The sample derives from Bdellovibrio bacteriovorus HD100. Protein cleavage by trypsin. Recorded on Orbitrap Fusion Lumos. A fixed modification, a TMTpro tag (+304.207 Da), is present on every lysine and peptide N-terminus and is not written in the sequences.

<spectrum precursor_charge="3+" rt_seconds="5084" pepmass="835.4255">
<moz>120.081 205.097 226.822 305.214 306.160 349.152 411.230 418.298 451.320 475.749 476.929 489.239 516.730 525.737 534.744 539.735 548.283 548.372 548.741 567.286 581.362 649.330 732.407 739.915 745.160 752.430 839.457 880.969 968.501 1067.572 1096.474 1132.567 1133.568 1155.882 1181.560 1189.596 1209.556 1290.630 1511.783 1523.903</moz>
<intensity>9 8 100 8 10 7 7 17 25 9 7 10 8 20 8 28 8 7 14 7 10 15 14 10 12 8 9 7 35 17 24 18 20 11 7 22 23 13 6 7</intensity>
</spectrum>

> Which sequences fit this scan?
LYNGSEVFTGPSSEALLEMR
Assignment confidence: 99%

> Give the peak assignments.
imm. F	120.081
intact tag	305.214
y2	306.160
b1	418.298
y4	548.283
b2	581.362
y6	732.407
b4	752.430
b5	839.457
b6	968.501
b7	1067.572
y10	1132.567
y10 isotope	1133.568
y11	1189.596
y12	1290.630

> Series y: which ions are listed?
y2, y4, y6, y10, y11 and y12.

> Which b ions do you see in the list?
b1, b2, b4, b5, b6 and b7.

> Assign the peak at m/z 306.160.
m/z 306.160 represents y2, namely the last 2 residues (MR), charge 1+.